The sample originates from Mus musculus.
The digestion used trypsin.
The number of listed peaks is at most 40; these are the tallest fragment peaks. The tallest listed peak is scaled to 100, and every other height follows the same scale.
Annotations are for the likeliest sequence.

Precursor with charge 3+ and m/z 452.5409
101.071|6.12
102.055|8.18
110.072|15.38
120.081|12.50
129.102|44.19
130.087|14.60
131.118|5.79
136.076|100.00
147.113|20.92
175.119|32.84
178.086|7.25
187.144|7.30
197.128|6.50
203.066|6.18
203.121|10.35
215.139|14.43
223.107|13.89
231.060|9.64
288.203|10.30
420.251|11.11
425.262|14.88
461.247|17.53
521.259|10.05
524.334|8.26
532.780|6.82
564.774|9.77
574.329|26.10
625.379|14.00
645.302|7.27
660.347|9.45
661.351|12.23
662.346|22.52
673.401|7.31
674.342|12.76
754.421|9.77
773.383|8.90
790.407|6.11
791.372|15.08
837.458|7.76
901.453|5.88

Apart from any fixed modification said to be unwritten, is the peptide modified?
Yes, the peptide bears oxidation on M4 and oxidation on M5.

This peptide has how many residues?
11 residues.

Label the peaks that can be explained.
175.12 [y1], 288.20 [y2], 425.26 [y3], 524.33 [y4], 625.38 [y5], 754.42 [y6], 901.45 [y7], 837.46 [y7-CH4SO], 223.11 [a2], 102.06 [immonium E], 110.07 [immonium H], 136.08 [immonium Y]

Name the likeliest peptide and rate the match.
YSGM(+15.99)M(+15.99)ETVHIR
Probability: 99%

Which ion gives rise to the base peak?
At m/z 136.076 the ion is immonium Y, which denotes the immonium ion of tyrosine.

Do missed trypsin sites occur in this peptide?
The peptide contains none.